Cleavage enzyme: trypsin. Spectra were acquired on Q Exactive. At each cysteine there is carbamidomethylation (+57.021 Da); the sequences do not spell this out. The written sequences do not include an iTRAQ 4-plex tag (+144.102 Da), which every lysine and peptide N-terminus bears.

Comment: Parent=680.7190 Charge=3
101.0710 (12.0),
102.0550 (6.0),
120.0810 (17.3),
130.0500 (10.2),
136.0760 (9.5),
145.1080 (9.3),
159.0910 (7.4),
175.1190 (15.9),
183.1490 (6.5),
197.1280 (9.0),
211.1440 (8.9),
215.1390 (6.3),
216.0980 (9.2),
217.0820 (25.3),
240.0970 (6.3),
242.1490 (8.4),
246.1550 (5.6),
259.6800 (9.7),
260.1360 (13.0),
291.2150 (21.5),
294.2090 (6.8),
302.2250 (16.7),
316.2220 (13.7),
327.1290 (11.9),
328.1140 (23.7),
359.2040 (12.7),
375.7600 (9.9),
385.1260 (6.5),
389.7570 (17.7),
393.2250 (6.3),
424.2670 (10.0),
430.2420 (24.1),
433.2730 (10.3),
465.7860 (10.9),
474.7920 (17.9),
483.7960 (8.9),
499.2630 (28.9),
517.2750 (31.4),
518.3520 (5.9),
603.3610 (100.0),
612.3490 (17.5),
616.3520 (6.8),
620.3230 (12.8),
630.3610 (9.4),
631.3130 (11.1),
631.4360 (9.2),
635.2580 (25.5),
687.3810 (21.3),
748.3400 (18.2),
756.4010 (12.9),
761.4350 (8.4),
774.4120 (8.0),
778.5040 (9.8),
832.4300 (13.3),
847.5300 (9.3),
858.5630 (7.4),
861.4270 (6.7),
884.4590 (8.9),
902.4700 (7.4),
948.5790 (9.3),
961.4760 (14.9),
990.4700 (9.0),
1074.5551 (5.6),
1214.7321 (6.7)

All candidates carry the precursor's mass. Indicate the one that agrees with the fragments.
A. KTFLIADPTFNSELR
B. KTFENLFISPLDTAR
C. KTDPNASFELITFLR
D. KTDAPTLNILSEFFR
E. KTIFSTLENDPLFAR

The peptide is KTIFSTLENDPLFAR (E).

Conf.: high
Interpreted peaks: 102.06 [imm(E)] | 120.08 [imm(F)] | 145.11 [intact tag] | 175.12 [y1] | 246.16 [y2] | 259.68 [b2 2+] | 316.22 [b3 2+] | 327.13 [int NDP] | 389.76 [b4 2+] | 393.23 [y3] | 424.27 [b5-H2O 2+] | 433.27 [b5 2+] | 474.79 [b6-H2O 2+] | 483.80 [b6 2+] | 518.35 [b2] | 603.36 [y5] | 631.44 [b3] | 778.50 [b4] | 832.43 [y7] | 847.53 [b5-H2O] | 948.58 [b6-H2O] | 961.48 [y8] | 1074.56 [y9]